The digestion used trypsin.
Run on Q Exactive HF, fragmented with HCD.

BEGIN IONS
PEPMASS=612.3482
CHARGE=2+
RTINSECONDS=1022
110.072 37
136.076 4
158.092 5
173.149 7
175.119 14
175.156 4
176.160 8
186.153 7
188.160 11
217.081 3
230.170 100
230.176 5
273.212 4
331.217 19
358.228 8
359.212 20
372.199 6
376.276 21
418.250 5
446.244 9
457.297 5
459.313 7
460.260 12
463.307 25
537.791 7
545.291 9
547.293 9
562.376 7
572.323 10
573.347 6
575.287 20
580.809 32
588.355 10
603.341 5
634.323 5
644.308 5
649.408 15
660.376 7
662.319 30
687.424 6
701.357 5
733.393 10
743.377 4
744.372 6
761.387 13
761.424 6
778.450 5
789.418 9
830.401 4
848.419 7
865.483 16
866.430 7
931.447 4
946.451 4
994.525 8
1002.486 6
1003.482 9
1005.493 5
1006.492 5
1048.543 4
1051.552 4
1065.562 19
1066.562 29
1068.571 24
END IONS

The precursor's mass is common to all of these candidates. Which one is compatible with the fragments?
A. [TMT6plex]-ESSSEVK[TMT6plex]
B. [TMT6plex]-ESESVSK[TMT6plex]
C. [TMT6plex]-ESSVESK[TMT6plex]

B

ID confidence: high, 99%
Fragment ions: 376.276 [y1 +K[TMT6plex]], 463.307 [y2 +S], 562.376 [y3 +V], 649.408 [y4 +S], 778.450 [y5 +E], 865.483 [y6 +S], 359.212 [b1 +[TMT6plex]-E], 446.244 [b2 +S], 575.287 [b3 +E], 662.319 [b4 +S], 761.387 [b5 +V], 848.419 [b6 +S], 761.424 [y5-NH3], 644.308 [b4-H2O], 743.377 [b5-H2O], 830.401 [b6-H2O], 331.217 [a1], 418.250 [a2], 547.293 [a3], 634.323 [a4], 733.393 [a5], 603.341 [p-H2O++], 230.170 [tag ion]